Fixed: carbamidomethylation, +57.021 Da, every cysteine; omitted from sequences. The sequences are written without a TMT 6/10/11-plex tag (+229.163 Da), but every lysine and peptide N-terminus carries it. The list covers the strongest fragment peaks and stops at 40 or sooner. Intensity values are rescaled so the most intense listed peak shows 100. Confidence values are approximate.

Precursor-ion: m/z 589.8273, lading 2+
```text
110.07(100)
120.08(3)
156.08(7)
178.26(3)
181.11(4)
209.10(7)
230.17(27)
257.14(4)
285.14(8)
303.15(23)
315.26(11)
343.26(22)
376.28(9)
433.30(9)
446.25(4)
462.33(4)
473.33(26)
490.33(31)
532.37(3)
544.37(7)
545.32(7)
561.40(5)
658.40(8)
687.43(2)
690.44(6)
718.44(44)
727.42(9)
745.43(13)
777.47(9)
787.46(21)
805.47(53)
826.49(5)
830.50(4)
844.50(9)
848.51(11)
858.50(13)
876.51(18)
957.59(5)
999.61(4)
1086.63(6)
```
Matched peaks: 110.07 (imm. H); 120.08 (imm. F); 181.11 (int(AH-CO)); 209.10 (int(AH)); 230.17 (whole tag); 285.14 (y2-H2O+); 303.15 (y2+); 315.26 (a1+); 343.26 (b1+); 462.33 (a2+); 490.33 (b2+); 561.40 (a3+); 690.44 (a4+); 718.44 (b4+); 777.47 (a5+); 787.46 (b5-H2O+); 805.47 (b5+); 848.51 (a6+); 858.50 (b6-H2O+); 876.51 (b6+)
Matches:
#1 IFVESAHF | 95%
Modifications: only the fixed ones | Precursor error: +5.6 ppm | Share of listed intensity explained: 75% | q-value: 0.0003 | From protein: Phenylalanine--tRNA ligase beta subunit (pheT, B8G0L9) | Protein's organism: Desulfitobacterium hafniense | Residues whose order the peaks leave open: V3-E4, H7-F8

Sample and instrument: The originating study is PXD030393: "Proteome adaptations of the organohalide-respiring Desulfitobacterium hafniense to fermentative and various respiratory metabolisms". The sample analysed here came from Desulfitobacterium hafniense DCB-2. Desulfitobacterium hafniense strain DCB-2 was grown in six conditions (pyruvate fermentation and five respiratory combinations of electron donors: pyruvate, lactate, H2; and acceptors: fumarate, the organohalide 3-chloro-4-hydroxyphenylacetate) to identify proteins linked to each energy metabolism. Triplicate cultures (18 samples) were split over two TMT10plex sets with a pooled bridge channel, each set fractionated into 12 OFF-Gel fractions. Recorded for this sample: strain: DCB-2; material: cells; extract: OFF-Gel peptide fraction; fraction: 05. The enzyme used for digestion was trypsin. Acquired on Orbitrap Fusion Lumos with HCD.